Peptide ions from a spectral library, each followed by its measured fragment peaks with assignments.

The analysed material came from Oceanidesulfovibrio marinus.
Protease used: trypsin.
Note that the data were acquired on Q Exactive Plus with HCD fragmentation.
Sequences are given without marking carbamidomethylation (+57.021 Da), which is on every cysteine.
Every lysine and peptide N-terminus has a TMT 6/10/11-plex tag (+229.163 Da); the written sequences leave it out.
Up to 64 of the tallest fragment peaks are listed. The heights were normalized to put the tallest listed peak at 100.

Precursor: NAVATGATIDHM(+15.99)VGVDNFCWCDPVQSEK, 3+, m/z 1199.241
110.071 15 <immonium H>
230.170 19 <intact tag>
282.070 11
301.673 14
344.212 12 <b1>
360.104 44
362.110 10
376.276 27 <y1>
387.253 6 <a2>
415.248 11 <b2>
505.317 10 <y2>
514.317 21 <b3>
585.355 13 <b4>
592.349 21 <y3>
626.846 16
640.843 34 <b11^2>
682.361 20
686.402 13 <b5>
714.360 33 <b12^2>
720.404 19 <y4>
732.394 10
760.402 12
763.895 23 <b13^2>
792.403 12 <b14^2>
795.938 6
810.444 10
814.461 10 <b7>
827.940 7
841.939 9 <b15^2>
842.439 13 <b15^2+i>
867.455 13
899.450 19 <b16^2>
915.511 7 <b8>
916.529 100 <y6>
924.471 7
956.472 7 <b17^2>
998.505 7
1016.512 8
1028.595 9 <b9>
1030.010 7 <b18^2>
1030.508 12 <b18^2+i>
1031.554 17 <y7>
1078.523 8
1100.582 6
1110.523 10
1143.623 28 <b10>
1169.081 27
1172.237 7
1172.566 20
1177.914 21
1191.584 12 <y8>
1280.674 7 <b11>
1300.091 7
1308.592 14
1309.102 24
1332.079 6 <b22-NH3^2>
1340.594 10 <b22^2>
1377.662 15 <y9>
1537.693 8 <y10>
1538.698 10 <y10+i>
1539.676 7
1798.809 9 <y12>
1915.856 7
2070.915 10
Confidence in the match: very strong

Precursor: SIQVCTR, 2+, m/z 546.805
110.072 7
112.087 11 <immonium R-NH3>
133.043 7 <immonium C(cam)>
136.076 21
136.698 5
158.092 17 <y1-NH3>
173.149 6
175.119 88 <y1>
176.160 9
188.159 8
220.552 5
220.940 14
220.953 8
230.170 100 <intact tag>
248.180 12
259.140 7 <y2-NH3>
273.120 5
274.187 94
293.184 14
315.260 12
317.203 7 <b1>
329.238 6
343.253 24
371.226 15
376.275 19
407.217 15
414.290 10
419.171 8 <y3-NH3>
433.297 8
463.308 6
473.329 12
514.309 6
518.339 6
524.794 8
525.321 17
529.319 16
530.320 16
537.832 6
538.307 9
540.789 7
544.292 11
558.344 14 <b3>
561.355 15
562.358 16
657.413 12 <b4>
663.388 9
674.339 7
682.347 44
747.421 6
748.423 7
749.428 14
750.419 14
763.308 5
776.409 6 <y6>
820.406 6
862.510 6
863.438 6
917.427 14
933.415 9
933.548 28
935.460 8
935.548 20
936.567 16
938.478 7
Confidence in the match: very strong

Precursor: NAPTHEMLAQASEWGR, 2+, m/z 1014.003
112.664 17
112.669 12
112.719 18
112.724 13
112.775 10
112.780 7
173.150 4
175.119 15 <y1>
220.305 7
230.170 30 <intact tag>
232.140 8 <y2>
253.492 6
253.509 4
253.617 5
253.634 4
316.217 8 <a1>
344.212 63 <b1>
387.254 40 <a2>
401.193 5 <y3-NH3>
415.249 100 <b2>
418.219 37 <y3>
512.303 5 <b3>
547.262 4 <y4>
562.292 4 <b8^2>
597.808 4 <b9^2>
613.350 13 <b4>
634.294 9 <y5>
661.840 7 <b10^2>
697.357 5 <b11^2>
705.331 10 <y6>
707.828 4 <y12^2>
722.411 4 <a5>
750.409 12 <b5>
796.389 4 <b13-H2O^2>
805.393 3 <b13^2>
806.880 5 <y14^2>
833.391 9 <y7>
842.399 7 <y15^2>
879.452 16 <b6>
904.427 15 <y8>
926.942 3 <b15^2>
935.446 4
981.935 5
983.489 3
991.987 7
1004.999 18 <precursor-H2O^2>
1005.493 42 <precursor-NH3^2>
1010.491 9 <b7>
1017.508 7 <y9>
1123.573 9 <b8>
1148.549 19 <y10>
1194.611 8 <b9>
1277.595 13 <y11>
1322.669 7 <b10>
1393.711 4 <b11>
1414.657 7 <y12>
1515.703 4 <y13>
1609.781 7 <b13>
1612.753 43 <y14>
1683.791 9 <y15>
1797.821 4
1852.875 3 <b15>
1868.875 6
1869.868 14
Confidence in the match: very strong

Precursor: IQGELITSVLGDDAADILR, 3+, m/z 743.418
120.081 33
136.076 32
159.092 29
169.134 13
171.077 9
175.119 27 <y1>
183.149 13
197.128 19
199.108 9
211.144 9
213.087 12
227.103 15
230.170 28 <intact tag>
263.139 11
266.149 8
288.202 8 <y2>
299.061 11
329.192 9
339.203 13
343.150 14
343.254 8 <b1>
359.203 15
361.147 8
363.144 13
373.217 9
376.275 80
384.763 11
385.735 18
401.286 25 <y3>
428.279 8
442.276 40
473.328 29
483.792 17
489.359 14
492.800 14
505.318 10
518.306 22
527.311 16
560.360 14
587.351 8 <y5>
596.269 16
596.903 8
605.845 9
647.354 9
653.448 18
657.377 42 <b4>
672.395 9
704.451 11
717.398 29
726.452 10
727.455 16
770.461 100 <b5>
773.418 28 <y7>
831.442 9
840.539 8
844.421 9
883.548 27 <b6>
888.441 17 <y8>
893.476 15
945.464 88 <y9>
1001.535 8
1053.617 27 <b8-H2O>
1058.548 48 <y10>
1152.679 9 <b9-H2O>
Confidence in the match: very strong

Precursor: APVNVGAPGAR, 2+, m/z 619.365
104.167 3
104.170 2
110.071 4
154.836 4
154.844 3
154.962 3
154.968 2
169.133 7
173.149 3
175.119 26 <y1>
175.156 2
176.159 6
220.242 2
220.252 4
220.267 17
220.279 3
221.611 3
221.629 2
221.639 3
226.118 7 <internal GAP>
230.170 61 <intact tag>
243.145 4
273.212 42 <a1>
286.151 3 <y3-NH3>
287.191 2
300.203 4
301.207 100 <b1>
301.237 2
301.665 4
340.197 5
355.722 2
376.275 7
383.203 34 <y4-NH3>
384.234 7
398.260 2 <b2>
400.229 16 <y4>
469.263 3 <y10^2>
471.265 3 <y5>
497.327 5 <b3>
528.288 12 <y6>
547.356 3
586.855 34
598.352 3
609.881 2
610.355 7 <precursor-H2O^2>
611.372 9 <b4>
627.355 5 <y7>
644.365 2
682.443 3 <a5>
691.408 3
710.440 6 <b5>
724.373 3 <y8-NH3>
741.398 11 <y8>
767.460 10 <b6>
810.502 5 <a7>
838.498 24 <b7>
840.464 3 <y9>
937.520 85 <y10>
937.629 3
1008.556 10
1035.607 2
1063.590 3
1079.597 13
1080.597 32
Confidence in the match: very strong